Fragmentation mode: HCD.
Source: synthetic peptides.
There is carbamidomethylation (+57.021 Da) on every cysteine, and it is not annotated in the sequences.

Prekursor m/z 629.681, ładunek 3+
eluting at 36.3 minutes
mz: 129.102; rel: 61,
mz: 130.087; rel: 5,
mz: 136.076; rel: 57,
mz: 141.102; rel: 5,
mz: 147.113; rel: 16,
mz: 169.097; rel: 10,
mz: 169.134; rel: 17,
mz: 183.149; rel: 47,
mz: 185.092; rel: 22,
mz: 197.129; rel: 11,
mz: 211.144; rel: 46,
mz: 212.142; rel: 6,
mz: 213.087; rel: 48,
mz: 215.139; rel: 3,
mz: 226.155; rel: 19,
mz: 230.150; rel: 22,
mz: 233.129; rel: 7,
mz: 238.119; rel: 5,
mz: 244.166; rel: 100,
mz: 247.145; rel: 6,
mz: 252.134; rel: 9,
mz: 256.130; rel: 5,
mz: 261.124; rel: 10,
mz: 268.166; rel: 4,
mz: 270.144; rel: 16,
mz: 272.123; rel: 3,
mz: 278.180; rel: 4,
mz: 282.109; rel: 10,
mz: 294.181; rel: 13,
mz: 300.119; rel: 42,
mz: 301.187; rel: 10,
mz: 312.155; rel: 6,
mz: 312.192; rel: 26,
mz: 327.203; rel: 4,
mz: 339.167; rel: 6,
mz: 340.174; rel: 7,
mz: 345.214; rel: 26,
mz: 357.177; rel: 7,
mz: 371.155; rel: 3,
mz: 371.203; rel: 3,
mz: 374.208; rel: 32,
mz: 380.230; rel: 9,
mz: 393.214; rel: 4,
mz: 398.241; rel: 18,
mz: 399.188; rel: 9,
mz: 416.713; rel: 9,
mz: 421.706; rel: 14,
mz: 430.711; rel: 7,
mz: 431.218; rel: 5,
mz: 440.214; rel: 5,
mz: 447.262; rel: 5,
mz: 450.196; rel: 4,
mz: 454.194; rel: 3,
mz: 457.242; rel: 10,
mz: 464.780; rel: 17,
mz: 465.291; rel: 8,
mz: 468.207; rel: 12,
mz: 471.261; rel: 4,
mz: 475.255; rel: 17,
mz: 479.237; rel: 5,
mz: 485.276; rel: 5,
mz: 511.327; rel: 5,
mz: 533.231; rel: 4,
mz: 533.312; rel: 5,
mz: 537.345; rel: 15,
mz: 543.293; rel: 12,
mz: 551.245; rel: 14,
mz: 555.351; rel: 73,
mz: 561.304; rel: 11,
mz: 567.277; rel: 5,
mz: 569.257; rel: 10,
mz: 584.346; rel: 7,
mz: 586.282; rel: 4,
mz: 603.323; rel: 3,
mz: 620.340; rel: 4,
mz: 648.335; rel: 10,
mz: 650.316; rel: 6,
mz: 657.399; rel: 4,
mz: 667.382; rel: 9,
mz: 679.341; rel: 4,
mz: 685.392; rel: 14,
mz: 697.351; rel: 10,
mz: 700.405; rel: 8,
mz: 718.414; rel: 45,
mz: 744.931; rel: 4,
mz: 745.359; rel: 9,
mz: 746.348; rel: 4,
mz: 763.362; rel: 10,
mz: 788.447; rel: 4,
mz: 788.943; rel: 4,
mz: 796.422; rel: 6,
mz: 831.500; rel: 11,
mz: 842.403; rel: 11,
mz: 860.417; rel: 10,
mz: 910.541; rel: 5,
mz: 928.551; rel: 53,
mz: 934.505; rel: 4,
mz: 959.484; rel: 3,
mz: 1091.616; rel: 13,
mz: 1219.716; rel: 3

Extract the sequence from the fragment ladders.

The precursor at m/z 629.681, charge 3+, has a neutral mass of 1886.021 Da.

y series, C-terminal residue first, counted from water plus a proton (19.018):
y1 147.113: +128.095 = K
y2 244.166: +97.053 = P
y3 345.214: +101.048 = T
y5 555.351: +210.137 = perhaps L/I + P (order unknown)
y6 718.414: +163.063 = Y
y7 831.500: +113.086 = L/I
y8 928.551: +97.051 = P
y9 1091.616: +163.065 = Y
y10 1219.716: +128.100 = K
Step from the final y ion to the whole peptide (MH+): 667.31 = a gap that this step does not resolve

b series, reading in from the N-terminus, initial value a proton (1.007):
b2 197.129: +196.122 = perhaps P + V (order unknown)
b3 312.155: +115.026 = D
b4 399.188: +87.033 = S
b6 567.277: +168.089 = perhaps A + P (order unknown)
b8 796.422: +229.145 = perhaps K + T (order unknown)
b9 959.484: +163.062 = Y

Given the precursor mass, the b ion at 567.277 and the y ion at 1219.716 break bonds that are 101.04 apart: T

The steps fix {196.122}DS{168.089}TKYPLY{210.137}TPK, where a mass stands for residues that they leave open. Any L could be I.

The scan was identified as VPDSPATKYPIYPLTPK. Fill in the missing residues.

196.122 Da is VP, whose residues add up to 196.121.
168.089 Da is PA, whose residues add up to 168.090.
210.137 Da is PL, whose residues add up to 210.137.
The peptide's calculated mass is 1886.019 Da.

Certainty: firm, 99%
Fragment ions: {"129.102": "y1-H2O", "130.087": "y1-NH3", "136.076": "imm. Y", "147.113": "y1", "169.134": "a2", "197.129": "b2", "226.155": "y2-H2O", "238.119": "int. SPA-H2O", "244.166": "y2", "252.134": "int. PAT-H2O", "256.130": "int. SPA", "270.144": "int. PAT", "278.180": "y5++", "282.109": "int. PDS-H2O", "294.181": "int. PLT-H2O", "300.119": "int. PDS", "301.187": "int. ATK", "312.155": "b3", "312.192": "int. PLT", "327.203": "y3-H2O", "345.214": "y3", "357.177": "int. SPAT", "371.155": "int. DSPA", "374.208": "int. YPI", "393.214": "int. TKY", "398.241": "int. PATK", "399.188": "b4", "464.780": "y8++", "468.207": "int. PDSPA", "471.261": "int. PIYP", "475.255": "int. YPLT", "537.345": "y5-H2O", "555.351": "y5", "561.304": "int. PATKY", "567.277": "b6", "569.257": "int. PDSPAT", "584.346": "int. PIYPL", "650.316": "b7-H2O", "685.392": "int. PIYPLT", "700.405": "y6-H2O", "718.414": "y6", "744.931": "y13++", "788.447": "y14++", "788.943": "y14++ 13C", "796.422": "b8", "831.500": "y7", "910.541": "y8-H2O", "928.551": "y8", "959.484": "b9", "1091.616": "y9", "1219.716": "y10"}